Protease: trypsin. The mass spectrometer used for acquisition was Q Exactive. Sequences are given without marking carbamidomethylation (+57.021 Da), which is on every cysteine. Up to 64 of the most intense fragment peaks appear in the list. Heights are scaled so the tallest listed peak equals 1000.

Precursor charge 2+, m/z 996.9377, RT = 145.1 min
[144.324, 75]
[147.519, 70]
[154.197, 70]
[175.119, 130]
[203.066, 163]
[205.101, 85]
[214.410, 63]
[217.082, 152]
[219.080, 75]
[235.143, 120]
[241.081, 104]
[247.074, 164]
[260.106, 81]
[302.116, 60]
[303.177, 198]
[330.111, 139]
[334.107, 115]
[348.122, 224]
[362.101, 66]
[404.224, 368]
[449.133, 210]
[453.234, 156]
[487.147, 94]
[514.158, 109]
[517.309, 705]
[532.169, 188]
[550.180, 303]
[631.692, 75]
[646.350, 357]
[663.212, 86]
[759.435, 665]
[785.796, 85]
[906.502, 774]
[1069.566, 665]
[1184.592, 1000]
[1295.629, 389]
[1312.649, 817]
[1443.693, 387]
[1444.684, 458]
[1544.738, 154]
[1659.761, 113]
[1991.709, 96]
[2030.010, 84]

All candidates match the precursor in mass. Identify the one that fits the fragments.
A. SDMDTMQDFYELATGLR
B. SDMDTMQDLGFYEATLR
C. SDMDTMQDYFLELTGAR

C
Number of matched b and y ions: 13 for A, 11 for B and 17 for C.

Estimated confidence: 99%
Annotation: y1 175.119, b2 203.066, internal DT 217.082, internal DM-CO 219.080, internal DM 247.074, internal MQ 260.106, y3 303.177, internal MDT-H2O 330.111, b3 334.107, internal MDT 348.122, internal DMD 362.101, y4 404.224, b4 449.133, y5 517.309, b5-H2O 532.169, b5 550.180, y6 646.350, b6-H2O 663.212, y7 759.435, y8 906.502, y9 1069.566, y10 1184.592, y11-NH3 1295.629, y11 1312.649, y12 1443.693, y12 iso1 1444.684, y13 1544.738, y14 1659.761